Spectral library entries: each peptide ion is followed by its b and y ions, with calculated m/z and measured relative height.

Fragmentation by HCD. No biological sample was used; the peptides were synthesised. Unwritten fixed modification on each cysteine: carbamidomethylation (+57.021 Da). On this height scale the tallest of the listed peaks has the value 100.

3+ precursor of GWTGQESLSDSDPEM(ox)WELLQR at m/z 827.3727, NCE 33
175.119 63 y1
303.178 25 y2
416.262 45 y3
529.346 67 y4
609.303 41 y9^2+
658.388 100 y5
844.468 87 y6
991.503 37 y7
1217.598 35 y9

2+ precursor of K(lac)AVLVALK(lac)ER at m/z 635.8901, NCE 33
175.119 15 y1
272.160 58 b2
304.162 4 y2
371.229 97 b3
484.313 13 b4
504.278 12 y3
583.381 3 b5
617.362 19 y4
654.419 1 b6
688.399 75 y5
787.467 79 y6
900.551 100 y7
999.620 95 y8
1070.657 31 y9

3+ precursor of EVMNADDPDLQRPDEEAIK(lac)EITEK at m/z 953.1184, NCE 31
147.113 22 y1
229.118 60 b2
276.155 6 y2
360.159 5 b3
377.203 20 y3
410.227 4 y6^2+
474.202 5 b4
490.287 11 y4
545.239 4 b5
619.330 10 y5
631.330 2 y10^2+
775.293 2 b7
798.852 3 b14^2+
815.420 7 y13^2+
819.446 12 y6
872.345 1 b8
879.449 6 y14^2+
932.530 7 y7
935.991 12 y15^2+
987.372 1 b9
993.505 4 y16^2+
1003.567 4 y8
1042.031 100 y17^2+
1099.545 33 y18^2+
1132.610 1 y9
1157.058 14 y19^2+
1184.534 1 b20^2+
1192.577 14 y20^2+
1241.076 6 b21^2+
1249.598 17 y21^2+
1261.652 2 y10
1291.600 1 b22^2+
1315.119 16 y22^2+
1376.679 1 y11
1384.616 1 b12
1473.732 7 y12
1629.833 1 y13